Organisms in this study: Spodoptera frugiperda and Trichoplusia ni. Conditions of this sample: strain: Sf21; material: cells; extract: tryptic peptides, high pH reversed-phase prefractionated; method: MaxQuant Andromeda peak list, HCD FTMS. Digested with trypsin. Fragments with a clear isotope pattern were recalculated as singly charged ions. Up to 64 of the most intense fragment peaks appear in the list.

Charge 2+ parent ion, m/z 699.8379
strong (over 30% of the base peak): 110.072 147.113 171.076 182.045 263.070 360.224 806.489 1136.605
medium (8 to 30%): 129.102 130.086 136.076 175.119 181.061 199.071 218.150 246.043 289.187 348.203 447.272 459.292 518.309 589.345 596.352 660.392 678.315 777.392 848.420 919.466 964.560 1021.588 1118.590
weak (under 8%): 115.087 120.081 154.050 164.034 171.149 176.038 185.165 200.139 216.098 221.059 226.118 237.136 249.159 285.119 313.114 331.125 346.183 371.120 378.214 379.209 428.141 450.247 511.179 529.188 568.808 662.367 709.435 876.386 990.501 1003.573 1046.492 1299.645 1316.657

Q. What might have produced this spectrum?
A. DM(+15.99)N(+0.98)GGTPLHVAAAK
Match probability: 99%

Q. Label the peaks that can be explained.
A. 147.113: y1, 218.150: y2, 289.187: y3, 360.224: y4, 459.292: y5, 596.352: y6, 709.435: y7, 806.489: y8, 964.560: y10, 1021.588: y11, 1136.605: y12, 568.808: y12(2+), 263.070: b2, 129.102: y1-H2O, 130.086: y1-NH3, 200.139: y2-H2O, 1003.573: y11-H2O, 1118.590: y12-H2O, 199.071: b2-CH4SO, 371.120: b4-CH4SO, 428.141: b5-CH4SO, 529.188: b6-CH4SO, 876.386: b9-CH4SO, 1046.492: b11-CH4SO, 216.098: int. GGT, 237.136: int. HV, 331.125: int. N(+0.98)GGT, 348.203: int. PLH, 379.209: int. HVAA, 447.272: int. PLHV, 518.309: int. PLHVA, 589.345: int. PLHVAA, 110.072: imm H

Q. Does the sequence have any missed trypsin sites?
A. No missed cleavages.

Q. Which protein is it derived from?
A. Protein phosphatase 1 regulatory subunit 12B isoform X1 (LOC118266750, A0A9R0D0Q1, Spodoptera frugiperda), residues 196 to 209 (not unique: other genes encoding it, 1).

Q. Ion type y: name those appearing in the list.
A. y1, y2, y3, y4, y5, y6, y7, y8, y10, y11 and y12.

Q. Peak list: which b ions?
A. b2.